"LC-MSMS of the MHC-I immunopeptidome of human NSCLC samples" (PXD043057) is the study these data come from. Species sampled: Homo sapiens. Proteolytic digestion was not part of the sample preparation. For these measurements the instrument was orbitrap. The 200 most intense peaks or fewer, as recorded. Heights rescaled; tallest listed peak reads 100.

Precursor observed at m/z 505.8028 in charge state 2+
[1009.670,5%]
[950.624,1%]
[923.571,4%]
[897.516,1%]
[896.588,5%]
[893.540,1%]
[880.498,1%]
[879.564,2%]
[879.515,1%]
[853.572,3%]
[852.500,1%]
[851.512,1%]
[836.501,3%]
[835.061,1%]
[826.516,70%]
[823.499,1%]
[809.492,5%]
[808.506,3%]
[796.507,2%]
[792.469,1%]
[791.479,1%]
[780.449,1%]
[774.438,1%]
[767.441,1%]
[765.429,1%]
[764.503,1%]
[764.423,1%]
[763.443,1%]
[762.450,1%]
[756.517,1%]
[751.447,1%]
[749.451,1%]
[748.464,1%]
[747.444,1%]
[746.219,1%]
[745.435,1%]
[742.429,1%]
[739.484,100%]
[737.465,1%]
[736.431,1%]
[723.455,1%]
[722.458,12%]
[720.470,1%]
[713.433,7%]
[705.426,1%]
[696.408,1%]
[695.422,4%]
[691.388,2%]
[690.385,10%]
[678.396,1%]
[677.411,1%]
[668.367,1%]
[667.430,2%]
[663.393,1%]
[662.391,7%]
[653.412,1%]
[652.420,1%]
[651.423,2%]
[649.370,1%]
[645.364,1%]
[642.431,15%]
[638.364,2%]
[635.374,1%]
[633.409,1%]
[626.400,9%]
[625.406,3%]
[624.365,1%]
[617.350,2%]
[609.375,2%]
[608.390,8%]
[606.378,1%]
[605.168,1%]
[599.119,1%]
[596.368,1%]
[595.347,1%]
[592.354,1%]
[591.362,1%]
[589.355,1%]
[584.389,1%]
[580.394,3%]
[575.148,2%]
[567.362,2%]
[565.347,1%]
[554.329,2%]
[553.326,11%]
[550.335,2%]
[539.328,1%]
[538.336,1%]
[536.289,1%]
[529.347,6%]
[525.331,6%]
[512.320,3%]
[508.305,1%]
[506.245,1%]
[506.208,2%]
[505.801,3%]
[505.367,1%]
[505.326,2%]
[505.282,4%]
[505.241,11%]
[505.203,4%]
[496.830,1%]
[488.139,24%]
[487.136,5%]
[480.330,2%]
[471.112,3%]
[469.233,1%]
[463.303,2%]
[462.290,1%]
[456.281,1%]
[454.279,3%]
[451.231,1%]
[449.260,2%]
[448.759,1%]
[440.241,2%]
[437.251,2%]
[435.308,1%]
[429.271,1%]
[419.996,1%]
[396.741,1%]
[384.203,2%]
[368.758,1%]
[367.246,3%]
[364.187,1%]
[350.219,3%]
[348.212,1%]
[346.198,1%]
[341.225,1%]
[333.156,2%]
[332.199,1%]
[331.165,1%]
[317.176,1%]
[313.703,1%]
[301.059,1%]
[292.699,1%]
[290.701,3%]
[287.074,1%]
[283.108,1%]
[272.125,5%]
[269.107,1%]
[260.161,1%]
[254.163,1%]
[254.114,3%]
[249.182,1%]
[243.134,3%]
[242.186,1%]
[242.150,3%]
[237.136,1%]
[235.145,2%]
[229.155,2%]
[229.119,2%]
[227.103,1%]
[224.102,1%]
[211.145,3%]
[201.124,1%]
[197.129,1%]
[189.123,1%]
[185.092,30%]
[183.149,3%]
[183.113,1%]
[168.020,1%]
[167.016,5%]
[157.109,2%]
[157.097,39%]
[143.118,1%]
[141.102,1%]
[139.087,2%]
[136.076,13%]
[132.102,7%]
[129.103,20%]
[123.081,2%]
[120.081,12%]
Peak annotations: y1 (132.10) | y2 (260.16) | y4 (529.35) | y5 (642.43) | y6 (739.48) | y7 (826.52) | y8 (923.57) | y8++ (462.29) | b2 (185.09) | b3 (272.13) | b6 (638.36) | b7 (751.45) | b8 (879.52) | y2-H2O (242.15) | y2-NH3 (243.13) | y4-NH3 (512.32) | y5-NH3 (625.41) | y6-NH3 (722.46) | y7-H2O (808.51) | y7-NH3 (809.49) | b3-H2O (254.11) | a2 (157.10) | a7 (723.46) | a8 (851.51) | precursor++ (505.80) | internal PL-CO (183.15) | internal PL (211.15) | internal PLR (367.25) | internal SPLR (454.28) | internal PLRL (480.33) | internal PLRLQ (608.39)
Best candidate: SPSPLRLQL [confident]
Mods: none
Formula: C45H79N13O13
Calculated monoisotopic mass: 1009.5920 Da
Mass error: -1.0 ppm
Share of listed intensity explained: 53%
Bond coverage: 8 of 8
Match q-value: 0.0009
Taxon: Homo sapiens